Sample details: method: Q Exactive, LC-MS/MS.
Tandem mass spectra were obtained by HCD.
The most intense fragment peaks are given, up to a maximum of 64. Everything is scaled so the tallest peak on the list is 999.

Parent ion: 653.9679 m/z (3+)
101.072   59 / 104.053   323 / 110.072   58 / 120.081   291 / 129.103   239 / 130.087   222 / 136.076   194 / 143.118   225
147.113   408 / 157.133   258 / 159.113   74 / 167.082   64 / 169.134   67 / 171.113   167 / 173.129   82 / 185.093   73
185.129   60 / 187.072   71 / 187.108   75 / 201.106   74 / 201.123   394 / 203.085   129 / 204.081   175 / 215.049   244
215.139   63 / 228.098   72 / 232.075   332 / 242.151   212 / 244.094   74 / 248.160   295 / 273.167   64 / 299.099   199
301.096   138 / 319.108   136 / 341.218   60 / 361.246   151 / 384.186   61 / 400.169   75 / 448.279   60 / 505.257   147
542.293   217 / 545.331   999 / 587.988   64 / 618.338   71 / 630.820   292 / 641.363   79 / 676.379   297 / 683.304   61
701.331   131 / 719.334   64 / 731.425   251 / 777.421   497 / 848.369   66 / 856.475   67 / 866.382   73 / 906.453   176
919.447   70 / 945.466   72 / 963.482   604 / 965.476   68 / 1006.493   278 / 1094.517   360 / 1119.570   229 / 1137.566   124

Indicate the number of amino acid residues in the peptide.
It contains 18 residues.

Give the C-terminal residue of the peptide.
K, that is, lysine.

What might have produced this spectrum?
AC(cam)SVTSLM(ox)MGETMPSITK (confidence 0.99)

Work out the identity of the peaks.
ion	m/z
imm M	104.053
y(1)-18	129.103
y(1)-17	130.087
y(1)	147.113
internal SV-28	159.113
internal PS-18	167.082
internal VT-28	173.129
internal PS	185.093
internal GE	187.072
internal SV	187.108
internal VT	201.123
a(2)	204.081
internal IT	215.139
b(2)	232.075
y(2)	248.160
y(5)^2	273.167
b(3)-18	301.096
b(3)	319.108
y(3)	361.246
b(4)-18	400.169
y(4)	448.279
y(5)	545.331
y(6)	676.379
b(7)-18	701.331
b(7)	719.334
y(7)	777.421
b(8)-18	848.369
b(8)	866.382
y(8)	906.453
y(9)-18	945.466
y(9)	963.482
y(10)	1094.517

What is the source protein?
Methylmalonate-semialdehyde/malonate-semialdehyde dehydrogenase [acylating], mitochondrial (ALDH6A1, Q02252), residues 148 to 165.